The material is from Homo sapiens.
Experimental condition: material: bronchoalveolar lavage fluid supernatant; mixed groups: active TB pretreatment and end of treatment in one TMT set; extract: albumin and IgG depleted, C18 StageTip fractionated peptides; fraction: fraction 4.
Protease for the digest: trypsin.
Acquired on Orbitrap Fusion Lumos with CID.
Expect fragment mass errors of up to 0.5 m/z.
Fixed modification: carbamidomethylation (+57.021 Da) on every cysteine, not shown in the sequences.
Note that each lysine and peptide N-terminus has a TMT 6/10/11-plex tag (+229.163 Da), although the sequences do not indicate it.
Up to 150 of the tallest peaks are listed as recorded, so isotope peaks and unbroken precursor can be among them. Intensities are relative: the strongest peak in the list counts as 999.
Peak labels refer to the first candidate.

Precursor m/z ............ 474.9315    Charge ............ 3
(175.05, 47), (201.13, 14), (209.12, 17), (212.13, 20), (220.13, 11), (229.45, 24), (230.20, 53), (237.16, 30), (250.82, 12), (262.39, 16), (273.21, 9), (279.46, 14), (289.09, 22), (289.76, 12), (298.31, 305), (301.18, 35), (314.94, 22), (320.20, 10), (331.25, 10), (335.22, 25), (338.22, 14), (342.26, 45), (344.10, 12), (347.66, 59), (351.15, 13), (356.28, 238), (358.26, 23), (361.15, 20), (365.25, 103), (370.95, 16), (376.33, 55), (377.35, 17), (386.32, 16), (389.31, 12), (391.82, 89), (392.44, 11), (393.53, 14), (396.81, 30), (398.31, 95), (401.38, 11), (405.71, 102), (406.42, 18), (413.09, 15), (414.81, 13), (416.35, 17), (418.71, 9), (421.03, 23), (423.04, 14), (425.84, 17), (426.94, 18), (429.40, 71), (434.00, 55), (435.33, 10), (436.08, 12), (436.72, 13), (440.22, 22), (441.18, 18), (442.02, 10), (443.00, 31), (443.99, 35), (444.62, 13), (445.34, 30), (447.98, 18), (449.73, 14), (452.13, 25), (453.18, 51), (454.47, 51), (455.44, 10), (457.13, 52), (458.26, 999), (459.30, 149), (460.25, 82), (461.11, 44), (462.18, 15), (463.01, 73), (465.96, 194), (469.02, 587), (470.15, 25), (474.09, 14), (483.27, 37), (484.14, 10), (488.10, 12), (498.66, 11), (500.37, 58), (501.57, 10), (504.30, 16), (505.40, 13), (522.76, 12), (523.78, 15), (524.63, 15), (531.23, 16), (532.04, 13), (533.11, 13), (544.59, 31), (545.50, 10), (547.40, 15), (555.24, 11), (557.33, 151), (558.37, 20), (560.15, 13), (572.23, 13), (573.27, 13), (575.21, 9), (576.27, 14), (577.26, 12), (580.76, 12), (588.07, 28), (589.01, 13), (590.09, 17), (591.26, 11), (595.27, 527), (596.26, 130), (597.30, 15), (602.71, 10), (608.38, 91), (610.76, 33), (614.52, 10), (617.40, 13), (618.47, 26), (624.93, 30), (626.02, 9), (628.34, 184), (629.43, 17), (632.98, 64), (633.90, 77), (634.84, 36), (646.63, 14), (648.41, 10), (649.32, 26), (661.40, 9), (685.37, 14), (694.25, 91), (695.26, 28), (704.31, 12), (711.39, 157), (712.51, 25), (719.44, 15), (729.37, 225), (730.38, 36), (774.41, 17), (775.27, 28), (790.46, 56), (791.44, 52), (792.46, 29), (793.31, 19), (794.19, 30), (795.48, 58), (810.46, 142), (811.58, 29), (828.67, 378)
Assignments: 175.05 y1, 298.31 y4(2+), 347.66 y5(2+), 356.28 b6-H2O(2+) or y10(3+), 358.26 b1, 361.15 y2, 365.25 b6(2+), 398.31 y6(2+), 405.71 b7-H2O(2+), 440.22 y3-H2O, 458.26 y3, 459.30 y3 13C, 469.02 prec-H2O(3+), 500.37 b3, 557.33 b4, 558.37 b4 13C, 595.27 y4, 596.26 y4 13C, 628.34 b5, 629.43 b5 13C, 694.25 y5, 695.26 y5 13C, 711.39 b6-H2O, 712.51 b6-H2O 13C, 729.37 b6, 730.38 b6 13C, 795.48 y6, 810.46 b7-H2O, 811.58 b7-H2O 13C
Putative peptide: QAAGATVHPWR
Confidence: 99%
Also possible: -
Modified residues: only the fixed ones | Calculated mass: 1421.7731 Da | Precursor error: -0.3 ppm | Explained intensity: 58% | Bonds covered: 9 of 10 | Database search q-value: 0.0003 | Source protein: IgGFc-binding protein (FCGBP, Q9Y6R7) | Measured neutral mass: 1421.773 Da